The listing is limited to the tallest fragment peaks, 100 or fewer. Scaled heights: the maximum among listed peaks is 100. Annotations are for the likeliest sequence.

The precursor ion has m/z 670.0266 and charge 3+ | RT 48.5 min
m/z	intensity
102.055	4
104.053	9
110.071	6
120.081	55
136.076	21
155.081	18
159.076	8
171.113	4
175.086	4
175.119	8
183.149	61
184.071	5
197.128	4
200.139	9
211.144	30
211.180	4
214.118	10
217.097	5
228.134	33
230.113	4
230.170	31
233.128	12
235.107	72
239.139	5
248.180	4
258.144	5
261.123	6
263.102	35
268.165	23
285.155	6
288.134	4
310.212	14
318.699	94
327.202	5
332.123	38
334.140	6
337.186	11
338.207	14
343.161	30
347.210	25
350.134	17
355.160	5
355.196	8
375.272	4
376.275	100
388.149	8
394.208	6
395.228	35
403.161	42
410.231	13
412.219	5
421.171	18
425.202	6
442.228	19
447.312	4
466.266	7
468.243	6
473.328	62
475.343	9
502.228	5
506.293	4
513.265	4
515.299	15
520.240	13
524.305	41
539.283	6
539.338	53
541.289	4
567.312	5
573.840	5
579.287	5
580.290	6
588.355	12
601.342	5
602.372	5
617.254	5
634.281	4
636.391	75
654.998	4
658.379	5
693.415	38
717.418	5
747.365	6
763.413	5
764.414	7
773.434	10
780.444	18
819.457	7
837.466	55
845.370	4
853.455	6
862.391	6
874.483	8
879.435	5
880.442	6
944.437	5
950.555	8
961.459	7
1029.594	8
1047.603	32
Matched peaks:
mz,ion
376.275,y1
539.338,y2
636.391,y3
318.699,y3++
693.415,y4
347.210,y4++
780.444,y5
837.466,y6
950.555,y7
1047.603,y8
524.305,y8++
573.840,y9++
263.102,b2
350.134,b3
421.171,b4
520.240,b5
634.281,b6
747.365,b7
862.391,b8
961.459,b9
763.413,y5-NH3
819.457,y6-H2O
410.231,y6-H2O++
1029.594,y8-H2O
515.299,y8-H2O++
332.123,b3-H2O
403.161,b4-H2O
502.228,b5-H2O
617.254,b6-NH3
845.370,b8-NH3
944.437,b9-NH3
235.107,a2
155.081,internal GP
159.076,internal SA
171.113,internal AV
183.149,internal PI-CO
197.128,internal VP
200.139,internal NL-CO
211.144,internal PI
214.118,internal VN
228.134,internal NL
233.128,internal PY-CO
258.144,internal SAV
261.123,internal PY
268.165,internal PIG
285.155,internal AVN
310.212,internal VPI
327.202,internal VNL
343.161,internal NLD
355.196,internal PIGS
412.219,internal PIGSG
442.228,internal VNLD
120.081,Imm-F
136.076,Imm-Y
230.170,intact tag
Hits:
1) DFSAVNLDVPIGSGPYK[TMT6plex] | 99%
Elemental formula: C89[13C]4H143N20[15N]O28 | Cleavages seen: 15 of 16 | Measured neutral mass: 2007.058 Da

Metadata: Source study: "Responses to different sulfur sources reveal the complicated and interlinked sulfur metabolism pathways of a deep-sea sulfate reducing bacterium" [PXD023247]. Sample species: Oceanidesulfovibrio marinus. Recorded for this sample: run type: fraction series; strain: CS1; material: cells. The protease here was trypsin. Spectra from Q Exactive Plus, fragmentation method HCD.